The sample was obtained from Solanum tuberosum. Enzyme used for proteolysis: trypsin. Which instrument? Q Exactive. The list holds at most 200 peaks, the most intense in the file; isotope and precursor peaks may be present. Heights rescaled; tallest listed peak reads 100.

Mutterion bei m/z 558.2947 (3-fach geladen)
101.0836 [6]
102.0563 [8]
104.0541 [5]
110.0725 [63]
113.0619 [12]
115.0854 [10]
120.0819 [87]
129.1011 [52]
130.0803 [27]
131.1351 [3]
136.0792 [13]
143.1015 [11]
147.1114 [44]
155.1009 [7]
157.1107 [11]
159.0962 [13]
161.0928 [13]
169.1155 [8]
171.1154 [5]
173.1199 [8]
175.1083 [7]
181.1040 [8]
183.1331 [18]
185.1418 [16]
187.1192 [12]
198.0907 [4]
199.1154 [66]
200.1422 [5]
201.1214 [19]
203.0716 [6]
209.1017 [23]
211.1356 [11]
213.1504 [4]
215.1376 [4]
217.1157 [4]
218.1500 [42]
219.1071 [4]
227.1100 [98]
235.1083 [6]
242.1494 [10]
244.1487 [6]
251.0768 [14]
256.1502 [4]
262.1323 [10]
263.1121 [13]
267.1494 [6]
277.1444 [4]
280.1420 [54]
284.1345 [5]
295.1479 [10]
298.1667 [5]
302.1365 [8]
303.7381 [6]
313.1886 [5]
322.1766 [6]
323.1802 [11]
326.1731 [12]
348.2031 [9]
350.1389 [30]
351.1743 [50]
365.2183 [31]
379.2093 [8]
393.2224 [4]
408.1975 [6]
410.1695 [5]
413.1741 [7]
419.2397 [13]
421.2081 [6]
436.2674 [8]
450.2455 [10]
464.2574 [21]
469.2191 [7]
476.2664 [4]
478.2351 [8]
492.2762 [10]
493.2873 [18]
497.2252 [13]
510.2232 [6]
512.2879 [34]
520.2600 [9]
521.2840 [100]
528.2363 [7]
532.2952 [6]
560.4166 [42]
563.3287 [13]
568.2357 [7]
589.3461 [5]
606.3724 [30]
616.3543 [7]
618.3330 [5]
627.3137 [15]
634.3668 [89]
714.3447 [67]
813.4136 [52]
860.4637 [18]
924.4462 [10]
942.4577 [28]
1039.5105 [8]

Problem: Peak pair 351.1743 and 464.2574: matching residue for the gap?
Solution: The residue mass of leucine or isoleucine (L/I) is 113.0841, which matches the gap of 113.0831.

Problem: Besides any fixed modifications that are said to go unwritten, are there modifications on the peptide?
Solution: Negative.

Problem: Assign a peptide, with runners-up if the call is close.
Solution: AAHALGLPEVSDFFAK
Confidence in the match: high, 99%
Other possibilities: nothing close

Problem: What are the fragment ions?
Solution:
| m/z | ion |
|---|---|
| 102.0563 | imm E |
| 110.0725 | imm H |
| 115.0854 | a2 |
| 120.0819 | imm F |
| 129.1011 | y1-H2O |
| 147.1114 | y1 |
| 201.1214 | y2-NH3 |
| 209.1017 | internal-AH |
| 218.1500 | y2 |
| 242.1494 | internal-ALG |
| 262.1323 | b3-H2O |
| 280.1420 | b3 |
| 302.1365 | internal-VSD |
| 323.1802 | a4 |
| 326.1731 | internal-PEV |
| 351.1743 | b4 |
| 365.2183 | y3 |
| 379.2093 | internal-HALG |
| 393.2224 | internal-AHAL |
| 410.1695 | internal-DFF |
| 436.2674 | a5 |
| 464.2574 | b5 |
| 493.2873 | a6 |
| 512.2879 | y4 |
| 520.2600 | y9^2 |
| 521.2840 | b6 |
| 606.3724 | a7 |
| 616.3543 | b7-H2O |
| 627.3137 | y5 |
| 634.3668 | b7 |
| 714.3447 | y6 |
| 813.4136 | y7 |
| 860.4637 | b9 |
| 924.4462 | y8-H2O |
| 942.4577 | y8 |
| 1039.5105 | y9 |

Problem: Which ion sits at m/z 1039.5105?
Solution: That's y9 at m/z 1039.5105, in other words the last 9 residues (PEVSDFFAK), charge 1+.

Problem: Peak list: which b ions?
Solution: b3, b4, b5, b6, b7 and b9.